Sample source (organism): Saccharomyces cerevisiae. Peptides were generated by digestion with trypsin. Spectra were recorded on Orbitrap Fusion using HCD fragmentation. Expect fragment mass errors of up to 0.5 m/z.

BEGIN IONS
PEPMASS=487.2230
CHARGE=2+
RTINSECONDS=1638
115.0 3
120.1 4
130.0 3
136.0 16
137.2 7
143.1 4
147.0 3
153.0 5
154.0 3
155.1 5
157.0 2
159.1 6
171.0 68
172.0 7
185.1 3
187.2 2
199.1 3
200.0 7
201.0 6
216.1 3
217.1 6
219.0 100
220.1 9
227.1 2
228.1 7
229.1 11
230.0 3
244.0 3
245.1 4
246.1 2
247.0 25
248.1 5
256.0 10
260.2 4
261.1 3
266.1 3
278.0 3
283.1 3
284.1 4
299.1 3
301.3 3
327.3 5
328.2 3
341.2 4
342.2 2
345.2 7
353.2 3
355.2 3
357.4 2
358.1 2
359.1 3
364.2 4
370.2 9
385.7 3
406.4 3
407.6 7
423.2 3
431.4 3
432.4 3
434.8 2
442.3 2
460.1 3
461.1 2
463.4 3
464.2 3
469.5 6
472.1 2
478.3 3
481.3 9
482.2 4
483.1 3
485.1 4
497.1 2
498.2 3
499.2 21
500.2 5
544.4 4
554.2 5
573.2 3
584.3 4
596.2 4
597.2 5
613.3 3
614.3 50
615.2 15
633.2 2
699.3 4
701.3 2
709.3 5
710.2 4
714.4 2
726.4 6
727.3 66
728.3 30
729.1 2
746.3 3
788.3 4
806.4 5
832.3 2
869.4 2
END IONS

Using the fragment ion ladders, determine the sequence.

Since the precursor at m/z 487.2230 has charge 2+, its neutral mass is 972.431 Da.

Take water plus a proton (19.018) as the start and read the y series from the C-terminus:
y? 155.1: +136.1 = a gap, not read here
y? 256.0: +100.9 = T
y? 370.2: +114.2 = N
y? 499.2: +129.0 = E
y? 614.3: +115.1 = D
y? 727.3: +113.0 = L/I
Last y ion to MH+: 246.1 = a gap that could be D + M, or F + V, or M(+15.99) + V

Together the steps give [gap 246.1]LDENT[gap 136.1], with each open stretch written as its mass. I and L are not distinguished.

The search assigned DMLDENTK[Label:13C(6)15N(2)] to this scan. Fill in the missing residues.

246.1 = DM (calculated 246.067)
136.1 = K[Label:13C(6)15N(2)] (calculated 136.109)
Whole peptide: calculated 972.431 Da, measured 972.431.

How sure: 0.99
Ion assignments: 219.0 -> a2, 727.3 -> y6, 614.3 -> y5, 728.3 -> y6 isotope, 247.0 -> b2, 499.2 -> y4, 615.2 -> y5 isotope, 229.1 -> b2-H2O, 256.0 -> y2, 481.3 -> y4-H2O, 370.2 -> y3, 597.2 -> y5-NH3, 155.1 -> y1, 709.3 -> y6-H2O, 500.2 -> y4 isotope, 596.2 -> y5-H2O, 353.2 -> y3-NH3